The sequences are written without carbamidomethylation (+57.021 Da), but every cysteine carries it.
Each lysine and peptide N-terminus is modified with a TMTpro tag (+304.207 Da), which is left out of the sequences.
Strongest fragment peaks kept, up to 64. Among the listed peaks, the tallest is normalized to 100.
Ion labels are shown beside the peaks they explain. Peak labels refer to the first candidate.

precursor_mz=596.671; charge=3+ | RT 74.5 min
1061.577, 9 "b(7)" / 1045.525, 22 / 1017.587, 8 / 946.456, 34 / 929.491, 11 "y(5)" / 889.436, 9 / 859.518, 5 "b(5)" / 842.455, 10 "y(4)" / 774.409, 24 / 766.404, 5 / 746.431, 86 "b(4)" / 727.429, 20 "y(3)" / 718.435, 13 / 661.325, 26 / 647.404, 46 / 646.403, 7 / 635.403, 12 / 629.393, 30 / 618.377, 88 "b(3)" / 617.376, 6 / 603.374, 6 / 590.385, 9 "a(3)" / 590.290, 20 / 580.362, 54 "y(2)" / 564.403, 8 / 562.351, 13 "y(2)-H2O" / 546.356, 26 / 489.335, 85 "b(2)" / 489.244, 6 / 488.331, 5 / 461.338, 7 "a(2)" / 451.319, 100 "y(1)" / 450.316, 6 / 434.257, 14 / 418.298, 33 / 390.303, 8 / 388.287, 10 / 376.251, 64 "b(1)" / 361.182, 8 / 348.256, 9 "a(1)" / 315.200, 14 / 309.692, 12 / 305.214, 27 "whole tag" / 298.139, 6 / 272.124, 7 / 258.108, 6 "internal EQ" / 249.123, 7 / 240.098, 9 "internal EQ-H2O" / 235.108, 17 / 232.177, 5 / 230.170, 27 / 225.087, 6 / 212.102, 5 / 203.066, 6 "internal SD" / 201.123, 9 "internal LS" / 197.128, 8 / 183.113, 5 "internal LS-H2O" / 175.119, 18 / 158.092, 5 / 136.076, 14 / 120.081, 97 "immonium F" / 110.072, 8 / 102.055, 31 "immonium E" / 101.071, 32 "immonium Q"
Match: ALEQLSDFEK [firm]
Modified residues: only the fixed ones
Chemical formula: C68[13C]14H132N14[15N]4O25
Calculated mass: 1786.9962 Da
Bond coverage: 9 of 9
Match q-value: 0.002
Measured neutral mass: 1786.991 Da
Residues the ladder does not order: none
Likely interfering peptide: IQTVVGDLATQGER (3+, m/z 597.67): 175.119 y(1); 361.182 y(3); 489.244 y(4); 546.356 b(2); 590.290 y(5); 647.404 b(3); 661.325 y(6); 774.409 y(7); 889.436 y(8); 946.456 y(9); 1017.587 b(7); 1045.525 y(10)

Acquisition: The sample under study is from Arabidopsis thaliana. The sample: material: seedlings; medium: MS solid medium. Protein cleavage by trypsin. The instrument was Q Exactive HF, and the fragmentation method was HCD.